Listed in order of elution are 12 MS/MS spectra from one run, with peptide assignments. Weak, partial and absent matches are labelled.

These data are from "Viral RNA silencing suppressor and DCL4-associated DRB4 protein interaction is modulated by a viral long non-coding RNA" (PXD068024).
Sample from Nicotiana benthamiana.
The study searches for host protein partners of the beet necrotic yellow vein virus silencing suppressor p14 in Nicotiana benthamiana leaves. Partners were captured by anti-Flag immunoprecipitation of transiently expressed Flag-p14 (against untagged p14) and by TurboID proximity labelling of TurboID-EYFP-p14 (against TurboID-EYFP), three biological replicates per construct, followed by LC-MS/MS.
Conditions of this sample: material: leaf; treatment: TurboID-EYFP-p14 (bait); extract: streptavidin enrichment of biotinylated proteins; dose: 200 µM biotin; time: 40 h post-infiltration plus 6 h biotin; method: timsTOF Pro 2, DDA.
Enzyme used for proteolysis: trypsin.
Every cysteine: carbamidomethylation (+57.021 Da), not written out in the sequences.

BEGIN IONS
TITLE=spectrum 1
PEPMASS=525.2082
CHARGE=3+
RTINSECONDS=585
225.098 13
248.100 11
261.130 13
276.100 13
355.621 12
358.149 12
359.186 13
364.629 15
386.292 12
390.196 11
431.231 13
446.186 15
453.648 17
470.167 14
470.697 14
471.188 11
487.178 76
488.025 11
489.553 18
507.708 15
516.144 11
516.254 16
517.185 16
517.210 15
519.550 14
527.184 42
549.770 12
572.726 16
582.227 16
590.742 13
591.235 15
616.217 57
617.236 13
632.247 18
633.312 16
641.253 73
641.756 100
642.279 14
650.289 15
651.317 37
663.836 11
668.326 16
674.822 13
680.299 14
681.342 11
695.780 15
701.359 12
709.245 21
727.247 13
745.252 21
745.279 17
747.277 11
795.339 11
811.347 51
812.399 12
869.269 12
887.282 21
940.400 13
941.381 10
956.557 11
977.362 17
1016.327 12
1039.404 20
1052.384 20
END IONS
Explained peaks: 225.098: y2-H2O, 470.697: b7-H2O^2, 471.188: b7-NH3^2, 487.178: y4, 582.227: y9-NH3^2, 590.742: y9^2, 616.217: y5, 632.247: y10-H2O^2, 641.253: y10^2, 641.756: y10^2 13C, 651.317: b5-H2O, 727.247: y6-H2O, 745.252: y6, 811.347: b6-H2O, 887.282: y7-H2O, 940.400: b7-H2O, 941.381: b7-NH3
Candidate peptides:
#1 EYTKFCEEEDSH - 85%
#2 other - 15%

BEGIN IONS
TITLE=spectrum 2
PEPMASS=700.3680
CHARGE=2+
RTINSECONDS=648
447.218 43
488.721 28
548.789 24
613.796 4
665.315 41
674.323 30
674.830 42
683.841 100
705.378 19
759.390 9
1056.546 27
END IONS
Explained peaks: 674.323: b6, 1056.546: y9
Candidate peptides:
#1 VFPSENLSTLHR - 60%
#2 other - 40%

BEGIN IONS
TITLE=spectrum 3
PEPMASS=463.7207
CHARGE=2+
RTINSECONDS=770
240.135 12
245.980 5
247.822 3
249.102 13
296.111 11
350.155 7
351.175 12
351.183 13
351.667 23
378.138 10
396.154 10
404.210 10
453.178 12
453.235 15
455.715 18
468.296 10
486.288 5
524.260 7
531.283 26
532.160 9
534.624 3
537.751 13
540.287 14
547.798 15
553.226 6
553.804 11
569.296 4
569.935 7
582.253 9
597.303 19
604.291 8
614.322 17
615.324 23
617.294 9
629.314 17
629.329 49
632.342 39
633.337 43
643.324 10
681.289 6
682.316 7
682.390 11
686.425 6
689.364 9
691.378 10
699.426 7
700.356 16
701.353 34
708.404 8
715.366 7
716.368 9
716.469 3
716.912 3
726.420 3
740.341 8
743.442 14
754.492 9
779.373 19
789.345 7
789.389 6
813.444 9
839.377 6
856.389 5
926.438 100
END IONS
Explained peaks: 396.154: b3, 453.178: b4, 531.283: y5, 614.322: y6-H2O, 617.294: b6-CH4SO, 632.342: y6, 681.289: b6, 715.366: y7-CH4SO, 779.373: y7, 926.438: precursor
Candidate peptides:
#1 FM[+15.9949]TGLDAR - 70%
#2 other - 30%

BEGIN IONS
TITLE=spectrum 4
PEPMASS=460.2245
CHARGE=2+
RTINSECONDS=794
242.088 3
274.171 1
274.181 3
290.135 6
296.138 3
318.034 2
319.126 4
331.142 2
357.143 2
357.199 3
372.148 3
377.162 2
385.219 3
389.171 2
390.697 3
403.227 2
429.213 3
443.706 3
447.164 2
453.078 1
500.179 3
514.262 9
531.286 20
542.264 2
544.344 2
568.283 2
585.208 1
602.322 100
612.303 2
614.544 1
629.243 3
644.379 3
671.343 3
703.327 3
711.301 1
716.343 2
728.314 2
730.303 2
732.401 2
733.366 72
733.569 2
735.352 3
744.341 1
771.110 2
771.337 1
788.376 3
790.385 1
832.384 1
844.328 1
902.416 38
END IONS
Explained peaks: 290.135: a2, 331.142: int MAQ, 385.219: y3-H2O, 403.227: y3, 514.262: y4-NH3, 531.286: y4, 602.322: y5, 629.243: b5-NH3, 716.343: y6-NH3, 728.314: b6-NH3, 733.366: y6
Candidate peptides:
#1 WMAQEVR - 90%

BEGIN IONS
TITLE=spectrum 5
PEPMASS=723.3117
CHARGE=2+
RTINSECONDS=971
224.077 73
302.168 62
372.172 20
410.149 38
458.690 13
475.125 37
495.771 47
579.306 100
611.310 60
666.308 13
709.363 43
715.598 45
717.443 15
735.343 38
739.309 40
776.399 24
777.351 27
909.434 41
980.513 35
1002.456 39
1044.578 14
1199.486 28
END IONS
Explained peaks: none
Candidate peptides: not identified

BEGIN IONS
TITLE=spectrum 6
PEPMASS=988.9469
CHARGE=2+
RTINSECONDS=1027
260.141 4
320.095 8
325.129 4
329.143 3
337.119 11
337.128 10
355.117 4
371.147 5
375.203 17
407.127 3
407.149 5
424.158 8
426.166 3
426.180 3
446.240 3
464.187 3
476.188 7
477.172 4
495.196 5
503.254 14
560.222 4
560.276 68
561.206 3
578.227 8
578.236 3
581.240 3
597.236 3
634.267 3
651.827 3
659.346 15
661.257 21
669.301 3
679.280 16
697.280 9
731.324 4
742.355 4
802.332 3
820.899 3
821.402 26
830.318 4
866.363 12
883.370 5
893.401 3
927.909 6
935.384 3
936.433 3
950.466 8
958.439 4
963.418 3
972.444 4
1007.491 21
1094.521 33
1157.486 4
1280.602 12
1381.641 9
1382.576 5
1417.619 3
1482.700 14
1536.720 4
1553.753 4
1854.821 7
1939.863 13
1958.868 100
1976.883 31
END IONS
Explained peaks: none
Candidate peptides: no confident match

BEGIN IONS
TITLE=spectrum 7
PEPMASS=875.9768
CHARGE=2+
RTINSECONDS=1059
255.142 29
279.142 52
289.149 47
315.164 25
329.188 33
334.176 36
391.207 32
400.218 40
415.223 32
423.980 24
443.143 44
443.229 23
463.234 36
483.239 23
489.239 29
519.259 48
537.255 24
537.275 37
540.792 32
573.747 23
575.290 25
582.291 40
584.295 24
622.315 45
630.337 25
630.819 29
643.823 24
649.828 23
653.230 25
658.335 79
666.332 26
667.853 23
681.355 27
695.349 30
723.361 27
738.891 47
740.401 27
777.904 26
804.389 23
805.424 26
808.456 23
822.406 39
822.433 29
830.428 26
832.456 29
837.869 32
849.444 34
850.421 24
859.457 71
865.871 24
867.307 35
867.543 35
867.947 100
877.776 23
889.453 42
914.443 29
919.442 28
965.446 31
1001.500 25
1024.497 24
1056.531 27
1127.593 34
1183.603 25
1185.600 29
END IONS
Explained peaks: none
Candidate peptides: none found

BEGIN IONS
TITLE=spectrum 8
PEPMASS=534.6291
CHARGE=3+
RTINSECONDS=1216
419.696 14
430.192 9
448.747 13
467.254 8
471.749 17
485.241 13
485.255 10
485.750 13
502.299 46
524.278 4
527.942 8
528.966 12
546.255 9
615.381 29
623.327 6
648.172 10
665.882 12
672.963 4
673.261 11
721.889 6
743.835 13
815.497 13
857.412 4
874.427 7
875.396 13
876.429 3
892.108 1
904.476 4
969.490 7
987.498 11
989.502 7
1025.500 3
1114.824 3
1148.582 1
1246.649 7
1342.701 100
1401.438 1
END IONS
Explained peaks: 485.255: b9-H2O^2, 502.299: y4, 615.381: y5, 969.490: b9-H2O, 987.498: b9, 1342.701: b12
Candidate peptides:
#1 ASLLDKETELQNIK - 50%
#2 other - 50%

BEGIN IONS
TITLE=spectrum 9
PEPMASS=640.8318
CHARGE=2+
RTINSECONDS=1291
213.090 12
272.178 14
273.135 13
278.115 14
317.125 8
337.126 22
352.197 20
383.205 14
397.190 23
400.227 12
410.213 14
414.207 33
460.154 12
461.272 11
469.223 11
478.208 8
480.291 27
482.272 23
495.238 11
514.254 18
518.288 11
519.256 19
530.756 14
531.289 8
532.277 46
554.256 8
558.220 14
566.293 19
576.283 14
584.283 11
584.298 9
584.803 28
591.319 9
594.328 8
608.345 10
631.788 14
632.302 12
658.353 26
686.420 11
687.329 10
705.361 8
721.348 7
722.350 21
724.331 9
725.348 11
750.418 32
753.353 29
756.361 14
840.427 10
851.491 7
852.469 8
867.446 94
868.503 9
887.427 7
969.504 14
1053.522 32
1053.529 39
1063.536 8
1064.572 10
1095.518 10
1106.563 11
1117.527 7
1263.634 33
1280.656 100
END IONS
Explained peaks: 397.190: b3-NH3, 414.207: b3, 480.291: y4, 584.283: y9^2, 594.328: y5, 687.329: b5, 867.446: y7, 1053.529: y8, 1117.527: b9-NH3, 1280.656: precursor
Candidate peptides:
#1 INWICNPVHK - 70%
#2 other - 30%

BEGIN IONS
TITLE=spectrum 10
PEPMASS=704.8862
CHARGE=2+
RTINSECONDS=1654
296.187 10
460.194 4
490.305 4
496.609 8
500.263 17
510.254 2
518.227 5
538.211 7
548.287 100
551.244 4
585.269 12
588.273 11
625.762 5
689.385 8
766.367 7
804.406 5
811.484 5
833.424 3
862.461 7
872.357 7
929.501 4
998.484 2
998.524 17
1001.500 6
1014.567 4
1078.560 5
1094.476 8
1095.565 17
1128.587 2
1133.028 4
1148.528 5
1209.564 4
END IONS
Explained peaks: 490.305: b5-H2O, 548.287: y10^2, 689.385: y6, 804.406: y7, 998.524: y9, 1078.560: y10-NH3, 1095.565: y10
Candidate peptides:
#1 LSLPPPDEVNLSK - 85%
#2 other - 15%

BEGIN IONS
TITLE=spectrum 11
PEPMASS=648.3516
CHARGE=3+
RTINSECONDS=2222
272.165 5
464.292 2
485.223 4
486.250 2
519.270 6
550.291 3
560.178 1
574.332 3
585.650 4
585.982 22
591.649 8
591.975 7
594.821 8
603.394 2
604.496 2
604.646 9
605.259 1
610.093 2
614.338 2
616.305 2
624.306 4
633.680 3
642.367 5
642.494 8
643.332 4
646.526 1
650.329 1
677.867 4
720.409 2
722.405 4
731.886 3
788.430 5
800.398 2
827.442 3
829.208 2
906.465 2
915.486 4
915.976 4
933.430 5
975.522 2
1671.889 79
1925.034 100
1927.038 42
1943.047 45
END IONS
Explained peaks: none
Candidate peptides: unassigned

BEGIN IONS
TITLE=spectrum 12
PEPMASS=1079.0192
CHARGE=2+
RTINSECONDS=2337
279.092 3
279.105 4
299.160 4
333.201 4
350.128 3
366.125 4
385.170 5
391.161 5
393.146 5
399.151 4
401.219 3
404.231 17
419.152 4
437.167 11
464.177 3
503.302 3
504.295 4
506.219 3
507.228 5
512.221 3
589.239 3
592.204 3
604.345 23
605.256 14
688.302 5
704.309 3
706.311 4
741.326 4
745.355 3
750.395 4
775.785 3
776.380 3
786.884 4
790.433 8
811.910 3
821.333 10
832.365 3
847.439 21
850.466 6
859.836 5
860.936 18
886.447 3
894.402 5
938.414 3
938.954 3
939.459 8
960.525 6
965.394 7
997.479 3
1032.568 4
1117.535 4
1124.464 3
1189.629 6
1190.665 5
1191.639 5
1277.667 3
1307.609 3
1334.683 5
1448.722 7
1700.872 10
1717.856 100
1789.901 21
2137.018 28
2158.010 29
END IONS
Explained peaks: none
Candidate peptides: not identified
Several fragments fit a peptide of similar m/z: YDSAPATDGSGTALGWTVAWK [z=2] - 404.231: y3, 437.167: b4, 604.345: y5, 605.256: b6, 821.333: b8, 960.525: y8, 1189.629: y11, 1448.722: y14, 1717.856: y17